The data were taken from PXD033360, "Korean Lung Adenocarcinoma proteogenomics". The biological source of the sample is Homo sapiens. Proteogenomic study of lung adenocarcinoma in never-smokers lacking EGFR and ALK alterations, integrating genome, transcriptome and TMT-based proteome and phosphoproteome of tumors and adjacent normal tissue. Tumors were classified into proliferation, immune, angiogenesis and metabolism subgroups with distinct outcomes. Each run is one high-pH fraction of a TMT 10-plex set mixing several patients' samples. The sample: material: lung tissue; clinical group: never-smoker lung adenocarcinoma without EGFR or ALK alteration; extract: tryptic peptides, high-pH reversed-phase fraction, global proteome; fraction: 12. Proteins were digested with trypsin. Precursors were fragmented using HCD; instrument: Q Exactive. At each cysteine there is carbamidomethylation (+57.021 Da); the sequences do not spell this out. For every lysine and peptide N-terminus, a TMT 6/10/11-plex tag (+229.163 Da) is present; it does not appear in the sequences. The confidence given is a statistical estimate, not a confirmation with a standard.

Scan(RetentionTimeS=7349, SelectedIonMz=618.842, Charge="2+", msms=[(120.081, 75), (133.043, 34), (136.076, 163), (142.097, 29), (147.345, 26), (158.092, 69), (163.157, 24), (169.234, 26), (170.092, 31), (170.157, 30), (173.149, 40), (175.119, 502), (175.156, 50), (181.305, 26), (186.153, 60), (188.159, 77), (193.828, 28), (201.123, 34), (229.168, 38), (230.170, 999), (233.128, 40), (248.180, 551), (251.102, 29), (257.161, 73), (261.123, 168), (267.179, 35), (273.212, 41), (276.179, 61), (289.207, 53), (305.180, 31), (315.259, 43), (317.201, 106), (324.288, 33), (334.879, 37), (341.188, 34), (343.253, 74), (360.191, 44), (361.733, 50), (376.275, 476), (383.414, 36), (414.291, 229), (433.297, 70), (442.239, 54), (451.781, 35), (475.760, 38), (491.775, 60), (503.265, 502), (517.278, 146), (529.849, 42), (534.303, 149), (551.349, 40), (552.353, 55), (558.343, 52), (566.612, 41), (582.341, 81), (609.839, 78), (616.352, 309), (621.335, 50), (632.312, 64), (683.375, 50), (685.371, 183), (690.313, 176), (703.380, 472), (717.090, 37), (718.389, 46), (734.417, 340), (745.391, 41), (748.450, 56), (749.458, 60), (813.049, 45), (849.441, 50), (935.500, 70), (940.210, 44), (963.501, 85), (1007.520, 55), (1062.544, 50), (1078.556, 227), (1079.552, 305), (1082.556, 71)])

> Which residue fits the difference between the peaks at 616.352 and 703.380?
The observed gap, 87.028, agrees with the residue mass of serine (S), 87.032.

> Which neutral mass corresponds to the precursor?
Computed: 1235.669 Da. Method: (m/z − 1.00728) × 2.

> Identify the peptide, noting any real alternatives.
SADLSPYVR (high)

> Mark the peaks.
136.076 Y immonium
158.092 y1-NH3
175.119 y1
230.170 whole tag
257.161 y2-NH3
289.207 a1
317.201 b1
360.191 internal PYV
503.265 b3
517.278 y4-NH3
534.303 y4
609.839 precursor-H2O 2+
616.352 b4
621.335 y5
685.371 b5-H2O
703.380 b5
734.417 y6
849.441 y7
935.500 a7
963.501 b7

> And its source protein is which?
AP-3 complex subunit beta-1 (AP3B1, O00203), residues 159 to 167.